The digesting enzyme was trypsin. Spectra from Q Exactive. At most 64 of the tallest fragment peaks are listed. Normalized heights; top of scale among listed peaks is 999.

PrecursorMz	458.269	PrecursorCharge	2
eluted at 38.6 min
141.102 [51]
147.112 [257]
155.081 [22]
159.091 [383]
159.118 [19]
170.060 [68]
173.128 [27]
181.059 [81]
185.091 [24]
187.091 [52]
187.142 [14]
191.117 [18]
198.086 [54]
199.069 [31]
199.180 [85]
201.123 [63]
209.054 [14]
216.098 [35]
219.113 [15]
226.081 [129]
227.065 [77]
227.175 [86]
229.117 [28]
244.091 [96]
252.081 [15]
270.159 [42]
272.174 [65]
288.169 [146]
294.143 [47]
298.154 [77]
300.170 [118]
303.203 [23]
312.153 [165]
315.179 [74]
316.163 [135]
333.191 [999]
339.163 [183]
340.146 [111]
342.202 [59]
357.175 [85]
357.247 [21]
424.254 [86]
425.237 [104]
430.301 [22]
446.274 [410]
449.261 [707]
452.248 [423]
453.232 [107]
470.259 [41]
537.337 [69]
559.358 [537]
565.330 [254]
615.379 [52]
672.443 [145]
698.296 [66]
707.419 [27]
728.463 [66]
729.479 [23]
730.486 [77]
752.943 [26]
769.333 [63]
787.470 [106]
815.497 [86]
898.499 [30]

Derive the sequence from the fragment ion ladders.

The precursor, m/z 458.269 with charge state 2+, has neutral mass 914.523 Da.

y series, read from the C-terminus, beginning at water plus a proton (19.018):
y1 147.112: +128.094 = K
y2 333.191: +186.079 = W
y3 446.274: +113.083 = L/I
y4 559.358: +113.084 = L/I
y5 672.443: +113.085 = L/I
y6 787.470: +115.027 = D
The gap from the last y ion to the whole peptide (MH+) is 128.06, which corresponds to Q

Beginning at a proton (1.007), read the b ions from the N-terminus:
b2 244.091: +243.084 = possibly D + Q, or E + N, or G + W (order not shown)
b3 357.175: +113.084 = L/I
b4 470.259: +113.084 = L/I
Between the last b ion and the whole peptide (MH+ - H2O): 427.26 = a gap that this step does not resolve

The matching sequence is QDILIWK, which has a calculated mass of 914.523 Da. Telling L from I takes more than these masses.

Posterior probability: 0.99
Fragment ions: 147.112 = y1; 159.091 = imm. W; 199.180 = internal-IL-CO; 201.123 = internal-DI-CO; 216.098 = a2; 226.081 = b2-H2O; 227.065 = b2-NH3; 227.175 = internal-IL; 229.117 = internal-DI; 244.091 = b2; 272.174 = internal-IW-CO; 300.170 = internal-IW; 315.179 = y2-H2O; 316.163 = y2-NH3; 333.191 = y2; 339.163 = b3-H2O; 340.146 = b3-NH3; 342.202 = internal-DIL; 357.175 = b3; 446.274 = y3; 449.261 = precursor-H2O 2+; 452.248 = b4-H2O; 453.232 = b4-NH3; 470.259 = b4; 559.358 = y4; 565.330 = b5-H2O; 672.443 = y5; 787.470 = y6